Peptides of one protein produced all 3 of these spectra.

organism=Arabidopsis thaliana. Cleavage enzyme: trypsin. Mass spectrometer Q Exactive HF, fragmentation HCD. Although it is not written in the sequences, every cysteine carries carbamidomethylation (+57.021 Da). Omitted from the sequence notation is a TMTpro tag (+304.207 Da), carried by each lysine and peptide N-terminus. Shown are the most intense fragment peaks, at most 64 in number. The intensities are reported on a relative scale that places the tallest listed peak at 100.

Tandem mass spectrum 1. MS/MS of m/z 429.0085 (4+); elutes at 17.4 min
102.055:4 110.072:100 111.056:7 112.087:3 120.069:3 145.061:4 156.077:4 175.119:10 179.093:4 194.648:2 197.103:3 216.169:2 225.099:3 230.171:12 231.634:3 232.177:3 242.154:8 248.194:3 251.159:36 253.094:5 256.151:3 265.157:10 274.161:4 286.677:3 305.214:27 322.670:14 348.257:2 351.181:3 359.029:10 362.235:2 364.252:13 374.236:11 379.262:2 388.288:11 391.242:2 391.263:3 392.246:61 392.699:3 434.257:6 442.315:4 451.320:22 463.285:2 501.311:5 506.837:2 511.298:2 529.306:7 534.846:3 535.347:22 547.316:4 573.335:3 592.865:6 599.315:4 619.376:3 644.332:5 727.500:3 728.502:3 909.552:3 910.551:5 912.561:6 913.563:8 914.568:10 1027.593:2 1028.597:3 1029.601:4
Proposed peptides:
#1 SHDGEKK | 0.99
Annotation: {"y1+": 451.320, "y2++": 442.315, "y3++": 506.837, "y4++": 535.347, "y5++": 592.865, "b1+": 392.246, "b2+": 529.306, "b2++": 265.157, "b3+": 644.332, "b3++": 322.670, "b4++": 351.181, "b2-H2O+": 511.298, "b2-H2O++": 256.151, "a1+": 364.252, "a2+": 501.311, "HD-CO internal": 225.099, "HD internal": 253.094, "GEK internal": 619.376, "Imm-E": 102.055, "Imm-H": 110.072, "tag ion": 305.214}

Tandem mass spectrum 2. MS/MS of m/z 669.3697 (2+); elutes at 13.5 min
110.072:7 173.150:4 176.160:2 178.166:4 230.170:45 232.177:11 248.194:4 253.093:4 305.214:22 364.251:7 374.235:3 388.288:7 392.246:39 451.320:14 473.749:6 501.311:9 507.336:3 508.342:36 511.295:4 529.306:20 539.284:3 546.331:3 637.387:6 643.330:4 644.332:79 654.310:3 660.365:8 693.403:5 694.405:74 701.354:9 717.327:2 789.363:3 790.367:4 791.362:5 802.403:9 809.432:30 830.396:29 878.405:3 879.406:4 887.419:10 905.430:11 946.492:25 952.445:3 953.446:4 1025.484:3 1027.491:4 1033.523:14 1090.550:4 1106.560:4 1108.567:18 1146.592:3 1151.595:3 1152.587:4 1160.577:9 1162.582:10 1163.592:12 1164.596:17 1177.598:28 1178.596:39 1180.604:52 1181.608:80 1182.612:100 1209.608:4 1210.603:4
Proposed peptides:
#1 SHDGEGK | 0.99
Annotation: {"y1+": 451.320, "y2+": 508.342, "y3+": 637.387, "y4+": 694.405, "y5+": 809.432, "y6+": 946.492, "y6++": 473.749, "b1+": 392.246, "b2+": 529.306, "b3+": 644.332, "b4+": 701.354, "b5+": 830.396, "b6+": 887.419, "b2-H2O+": 511.295, "a1+": 364.251, "a2+": 501.311, "a5+": 802.403, "prec-H2O++": 660.365, "HD internal": 253.093, "Imm-H": 110.072, "tag ion": 305.214}

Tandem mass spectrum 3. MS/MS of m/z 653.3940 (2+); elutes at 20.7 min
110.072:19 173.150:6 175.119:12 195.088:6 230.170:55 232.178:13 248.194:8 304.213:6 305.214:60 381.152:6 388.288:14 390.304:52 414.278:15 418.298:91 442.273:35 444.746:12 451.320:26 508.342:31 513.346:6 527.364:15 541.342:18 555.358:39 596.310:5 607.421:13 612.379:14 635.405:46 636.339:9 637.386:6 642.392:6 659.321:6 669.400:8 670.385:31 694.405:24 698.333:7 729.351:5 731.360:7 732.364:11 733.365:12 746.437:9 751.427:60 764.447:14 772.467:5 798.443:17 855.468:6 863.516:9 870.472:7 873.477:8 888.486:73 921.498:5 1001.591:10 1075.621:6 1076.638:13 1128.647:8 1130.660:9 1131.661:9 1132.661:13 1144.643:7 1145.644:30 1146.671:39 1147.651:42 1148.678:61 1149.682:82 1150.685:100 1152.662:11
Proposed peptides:
#1 IHGGEGK | 0.99
Annotation: {"y1+": 451.320, "y2+": 508.342, "y3+": 637.386, "y4+": 694.405, "y5+": 751.427, "y6+": 888.486, "y6++": 444.746, "b1+": 418.298, "b2+": 555.358, "b3+": 612.379, "b4+": 669.400, "b5+": 798.443, "b6+": 855.468, "y6-H2O+": 870.472, "a1+": 390.304, "a2+": 527.364, "HGGE internal": 381.152, "Imm-H": 110.072, "tag ion": 305.214}

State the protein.
Dehydrin HIRD11 (HIRD11, Q9SLJ2).

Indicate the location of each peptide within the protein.
IHGGEGK (53-59), SHDGEGK (60-66), SHDGEKK (67-73).

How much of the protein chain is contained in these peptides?
That is 21 of 98 residues, so 21%.